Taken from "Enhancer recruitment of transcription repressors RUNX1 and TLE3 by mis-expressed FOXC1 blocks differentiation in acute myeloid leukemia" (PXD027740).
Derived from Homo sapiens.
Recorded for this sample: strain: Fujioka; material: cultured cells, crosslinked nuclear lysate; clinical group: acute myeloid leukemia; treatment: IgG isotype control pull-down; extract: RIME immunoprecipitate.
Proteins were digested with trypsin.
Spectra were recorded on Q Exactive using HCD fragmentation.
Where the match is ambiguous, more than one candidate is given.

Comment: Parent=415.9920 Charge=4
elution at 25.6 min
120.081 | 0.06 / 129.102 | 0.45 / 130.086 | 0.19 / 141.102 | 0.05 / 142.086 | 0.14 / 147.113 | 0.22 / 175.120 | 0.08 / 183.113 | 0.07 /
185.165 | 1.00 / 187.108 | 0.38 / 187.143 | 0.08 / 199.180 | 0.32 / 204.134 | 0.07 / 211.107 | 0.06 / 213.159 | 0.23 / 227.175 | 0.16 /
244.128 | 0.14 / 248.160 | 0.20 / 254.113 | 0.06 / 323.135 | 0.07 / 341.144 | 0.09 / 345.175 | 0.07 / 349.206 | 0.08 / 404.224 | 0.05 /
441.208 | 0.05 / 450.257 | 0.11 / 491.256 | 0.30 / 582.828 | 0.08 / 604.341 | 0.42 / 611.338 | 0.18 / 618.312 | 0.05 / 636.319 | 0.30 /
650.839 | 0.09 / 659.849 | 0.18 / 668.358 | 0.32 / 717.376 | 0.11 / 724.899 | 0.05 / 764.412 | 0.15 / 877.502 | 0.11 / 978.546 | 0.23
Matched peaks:
147.11  y1
248.16  y2
349.21  y3
450.26  y4
636.32  y6
764.41  y7
877.50  y8
978.55  y9
582.83  y10^2+
611.34  y11^2+
668.36  y12^2+
724.90  y13^2+
213.16  b2
129.10  y1-H2O
130.09  y1-NH3
618.31  y6-H2O
659.85  y12-NH3^2+
185.17  a2
244.13  GK(cm) internal
345.18  GK(cm)T internal
Leading candidate: LVINGK(cm)TLKGETTTK
Confidence: 75%
Alternatives: n/a